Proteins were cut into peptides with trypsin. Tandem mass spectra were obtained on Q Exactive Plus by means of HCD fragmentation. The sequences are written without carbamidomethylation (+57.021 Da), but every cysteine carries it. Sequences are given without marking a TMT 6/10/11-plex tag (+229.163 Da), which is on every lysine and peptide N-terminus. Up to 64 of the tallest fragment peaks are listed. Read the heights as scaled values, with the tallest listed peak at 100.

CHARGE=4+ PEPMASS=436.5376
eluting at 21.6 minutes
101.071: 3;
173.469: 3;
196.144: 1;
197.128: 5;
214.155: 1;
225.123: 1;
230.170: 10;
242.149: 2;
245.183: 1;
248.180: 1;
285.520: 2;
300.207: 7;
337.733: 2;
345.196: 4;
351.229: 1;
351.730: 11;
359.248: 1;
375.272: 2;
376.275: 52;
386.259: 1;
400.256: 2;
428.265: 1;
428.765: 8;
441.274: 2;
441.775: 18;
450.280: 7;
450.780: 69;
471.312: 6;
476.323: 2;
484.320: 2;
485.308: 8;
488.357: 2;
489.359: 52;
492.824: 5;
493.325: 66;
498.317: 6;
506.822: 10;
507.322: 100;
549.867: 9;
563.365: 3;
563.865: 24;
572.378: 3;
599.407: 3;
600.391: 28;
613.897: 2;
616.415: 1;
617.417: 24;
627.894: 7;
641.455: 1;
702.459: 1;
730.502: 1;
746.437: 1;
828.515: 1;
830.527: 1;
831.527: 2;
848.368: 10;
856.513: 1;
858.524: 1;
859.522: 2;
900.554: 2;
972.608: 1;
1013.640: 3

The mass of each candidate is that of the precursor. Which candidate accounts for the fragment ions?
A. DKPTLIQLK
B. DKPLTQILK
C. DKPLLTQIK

Candidate A.

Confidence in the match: 0.99
Fragment assignments:
y1	376.28
y2	489.36
y2++	245.18
y3	617.42
y4	730.50
b1	345.20
b2	702.46
b2++	351.73
b3++	400.26
b4	900.55
b4++	450.78
b5	1013.64
b5++	507.32
b6++	563.87
b7++	627.89
y1-NH3	359.25
y3-H2O	599.41
y3-NH3	600.39
b4-H2O++	441.78
b5-H2O++	498.32
IQ-CO internal	214.16
IQ internal	242.15
immonium Q	101.07
cleaved tag	230.17